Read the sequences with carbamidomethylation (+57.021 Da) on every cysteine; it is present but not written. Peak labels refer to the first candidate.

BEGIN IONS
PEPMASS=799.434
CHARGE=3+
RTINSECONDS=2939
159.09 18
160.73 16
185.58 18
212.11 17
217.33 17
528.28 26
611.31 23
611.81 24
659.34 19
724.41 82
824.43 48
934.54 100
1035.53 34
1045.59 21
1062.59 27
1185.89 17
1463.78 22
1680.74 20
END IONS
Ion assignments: {"y5": 528.28, "y7": 724.41, "y9": 934.54, "y10": 1062.59, "b7": 824.43, "b9": 1035.53, "b10++": 611.31, "y10-NH3": 1045.59, "b2-H2O": 212.11, "b11-NH3++": 659.34, "imm W": 159.09, "b10++ isotope": 611.81}
What it could be: {"QTRPNQVPNWLQPIPVPANAR": 0.90}
Monoisotopic mass: 2395.2873 Da
Share of listed intensity explained: 80%
Backbone bonds with an ion: 7 of 20
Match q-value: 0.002
Measured neutral mass: 2395.280 Da

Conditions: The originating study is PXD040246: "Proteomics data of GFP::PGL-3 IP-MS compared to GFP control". The sample derives from Caenorhabditis elegans. The sample: material: embryos; treatment: heat stress (26 °C); extract: GFP-Trap immunoprecipitation. For digestion, trypsin was used. The mass spectrometer used was Orbitrap Exploris 480, with HCD as the fragmentation method.